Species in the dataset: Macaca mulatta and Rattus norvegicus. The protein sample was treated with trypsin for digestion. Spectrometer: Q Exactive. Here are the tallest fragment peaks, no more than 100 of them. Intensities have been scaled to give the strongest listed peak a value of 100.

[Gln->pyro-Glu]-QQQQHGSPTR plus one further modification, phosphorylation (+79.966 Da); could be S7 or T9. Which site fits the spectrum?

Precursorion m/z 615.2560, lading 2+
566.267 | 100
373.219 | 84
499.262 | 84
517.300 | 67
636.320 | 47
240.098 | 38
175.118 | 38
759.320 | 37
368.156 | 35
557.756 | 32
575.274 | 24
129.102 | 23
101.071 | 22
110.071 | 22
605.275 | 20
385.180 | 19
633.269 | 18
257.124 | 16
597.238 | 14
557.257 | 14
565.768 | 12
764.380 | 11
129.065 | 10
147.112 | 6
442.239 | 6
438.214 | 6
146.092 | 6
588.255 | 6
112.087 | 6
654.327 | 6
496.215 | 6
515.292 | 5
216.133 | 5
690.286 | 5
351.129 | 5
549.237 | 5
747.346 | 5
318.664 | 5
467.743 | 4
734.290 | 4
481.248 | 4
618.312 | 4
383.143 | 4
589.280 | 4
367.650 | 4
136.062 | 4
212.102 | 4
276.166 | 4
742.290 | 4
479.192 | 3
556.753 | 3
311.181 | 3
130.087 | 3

What is seen for y2+ at 276.166 and y3+ at 373.219 fits S7 and does not fit T9. The position is S7, as in [Gln->pyro-Glu]-QQQQHGS[Phospho]PTR.

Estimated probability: 0.99
Labelled peaks:
y1+ 175.118
y2+ 276.166
y3+ 373.219
y5+ 597.238
y6+ 734.290
y6++ 367.650
b2+ 240.098
b3+ 368.156
b4+ 496.215
b5+ 633.269
b6+ 690.286
y4-H3PO4+ 442.239
y5-H3PO4+ 499.262
y6-H3PO4+ 636.320
y6-H3PO4++ 318.664
y7-H3PO4+ 764.380
b3-NH3+ 351.129
b4-NH3+ 479.192
b7-H3PO4+ 759.320
a2+ 212.102
a5+ 605.275
precursor-H3PO4++ 566.267
QQ internal 257.124
QQQ internal 385.180
immonium Q 101.071
immonium H 110.071
immonium R-NH3 112.087